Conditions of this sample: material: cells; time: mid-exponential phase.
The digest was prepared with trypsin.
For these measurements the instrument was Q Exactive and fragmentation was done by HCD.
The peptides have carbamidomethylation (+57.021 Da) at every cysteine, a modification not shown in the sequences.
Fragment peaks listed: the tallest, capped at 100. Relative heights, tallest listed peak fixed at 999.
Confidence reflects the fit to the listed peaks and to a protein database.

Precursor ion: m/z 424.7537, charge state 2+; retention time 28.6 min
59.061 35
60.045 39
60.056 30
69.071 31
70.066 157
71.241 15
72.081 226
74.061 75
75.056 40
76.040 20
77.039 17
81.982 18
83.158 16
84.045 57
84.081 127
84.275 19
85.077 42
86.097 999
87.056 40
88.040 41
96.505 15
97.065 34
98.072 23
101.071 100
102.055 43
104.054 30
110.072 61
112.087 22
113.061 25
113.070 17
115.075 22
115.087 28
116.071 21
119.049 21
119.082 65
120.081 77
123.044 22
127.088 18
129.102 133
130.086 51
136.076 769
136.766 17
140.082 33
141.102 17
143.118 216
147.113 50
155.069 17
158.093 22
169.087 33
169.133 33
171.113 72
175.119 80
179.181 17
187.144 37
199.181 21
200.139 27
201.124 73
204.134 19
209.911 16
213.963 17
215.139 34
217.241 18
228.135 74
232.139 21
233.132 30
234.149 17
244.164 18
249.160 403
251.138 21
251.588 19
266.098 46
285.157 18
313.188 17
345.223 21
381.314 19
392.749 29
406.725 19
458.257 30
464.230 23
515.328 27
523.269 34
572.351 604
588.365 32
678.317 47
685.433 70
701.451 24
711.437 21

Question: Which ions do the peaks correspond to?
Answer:
86.097  Imm-L/I
112.087  Imm-R-NH3
136.076  Imm-Y
143.118  internal IG-CO
158.093  y1-NH3
171.113  internal IG
175.119  y1
228.135  internal IGG
232.139  y2
249.160  a2
345.223  y3
515.328  y5
572.351  y6
685.433  y7

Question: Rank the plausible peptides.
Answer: YIGGILGR
Estimated probability: 0.98

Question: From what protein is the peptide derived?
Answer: Aldose 1-epimerase (ANACAC_01001, B0MBI0, Anaerostipes caccae), residues 67 to 74.

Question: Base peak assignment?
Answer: Ion: Imm-L/I. m/z: 86.097. Corresponds to the immonium ion of leucine or isoleucine.